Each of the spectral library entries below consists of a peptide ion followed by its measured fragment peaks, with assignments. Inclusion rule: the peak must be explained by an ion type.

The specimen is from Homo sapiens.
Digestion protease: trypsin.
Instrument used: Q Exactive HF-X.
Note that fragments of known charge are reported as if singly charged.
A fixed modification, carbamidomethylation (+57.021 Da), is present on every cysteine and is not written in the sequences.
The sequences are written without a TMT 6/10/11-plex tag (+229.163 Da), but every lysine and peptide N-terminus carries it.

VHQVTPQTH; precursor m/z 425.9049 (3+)
[101.071:49] "Imm-Q", [110.071:99] "Imm-H", [156.077:74] "y1", [198.124:4] "internal PQ-CO"
[212.103:3] "internal QT-H2O", [226.118:25] "internal PQ", [230.114:3] "internal QT", [230.170:34] "tag ion"
[233.652:22] "b2²⁺", [239.114:19] "y2-H2O", [241.621:9] "y4²⁺", [257.124:41] "y2"
[283.140:4] "y5-H2O²⁺", [301.243:24] "a1", [309.156:9] "internal TPQ-H2O", [327.166:23] "internal TPQ"
[329.238:69] "b1", [338.703:3] "b4-NH3²⁺", [367.172:6] "y3-H2O", [368.156:13] "y3-NH3"
[385.182:5] "y3", [388.734:9] "b5-H2O²⁺", [397.740:3] "b5²⁺", [428.214:4] "internal TPQT"
[438.302:19] "a2", [464.225:5] "y4-H2O", [466.297:100] "b2", [482.235:30] "y4"
[566.361:24] "a3", [583.283:9] "y5", [594.356:97] "b3", [665.429:15] "a4"
[693.424:15] "b4", [891.522:5] "b6"
Reliability: 0.99

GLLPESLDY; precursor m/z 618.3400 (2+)
[102.055:7] "Imm-E", [136.076:24] "Imm-Y", [182.081:21] "y1", [230.170:99] "tag ion"
[279.097:4] "y2-H2O", [287.192:9] "b1", [296.124:16] "internal PES-H2O", [297.108:13] "y2"
[314.135:8] "internal PES", [372.281:13] "a2", [400.276:54] "b2", [485.365:15] "a3"
[513.360:100] "b3", [542.245:3] "internal PESLD", [711.461:7] "a5", [739.455:25] "b5"
[798.490:8] "a6", [808.476:17] "b6-H2O", [826.487:19] "b6"
Reliability: 0.99